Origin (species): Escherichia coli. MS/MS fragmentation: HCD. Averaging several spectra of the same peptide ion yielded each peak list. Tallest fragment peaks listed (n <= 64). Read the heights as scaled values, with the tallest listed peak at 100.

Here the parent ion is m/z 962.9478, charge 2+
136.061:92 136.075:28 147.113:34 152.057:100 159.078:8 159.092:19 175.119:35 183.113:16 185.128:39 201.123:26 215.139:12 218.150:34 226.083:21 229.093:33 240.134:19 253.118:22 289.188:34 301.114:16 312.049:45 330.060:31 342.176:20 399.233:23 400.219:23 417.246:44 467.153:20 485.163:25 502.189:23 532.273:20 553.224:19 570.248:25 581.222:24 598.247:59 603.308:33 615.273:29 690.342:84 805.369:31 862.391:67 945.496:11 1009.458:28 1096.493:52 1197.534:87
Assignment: ISGENNITSFGN(deam)SADQAAK (0.99)
Modifications: deamidation on N12
Calculated mass: 1923.8810 Da
Share of listed intensity explained: 59%
Order not fixed by the main ion series: I1-S2, G3-N6
Marked peaks:
136.061 92 none
136.075 28 none
147.113 34 y1
152.057 100 none
159.078 8 SA internal
159.092 19 none
175.119 35 none
183.113 16 b2-H2O
185.128 39 none
201.123 26 b2
215.139 12 IT internal
218.150 34 y2
226.083 21 none
229.093 33 NN internal
240.134 19 b3-H2O
253.118 22 none
289.188 34 y3
301.114 16 GEN internal
312.049 45 none
330.060 31 none
342.176 20 NNI internal
399.233 23 y4-H2O
400.219 23 y4-NH3
417.246 44 y4
467.153 20 none
485.163 25 none
502.189 23 none
532.273 20 y5
553.224 19 none
570.248 25 none
581.222 24 none
598.247 59 b6-NH3
603.308 33 y6
615.273 29 b6
690.342 84 y7
805.369 31 y8
862.391 67 y9
945.496 11 none
1009.458 28 y10
1096.493 52 y11
1197.534 87 y12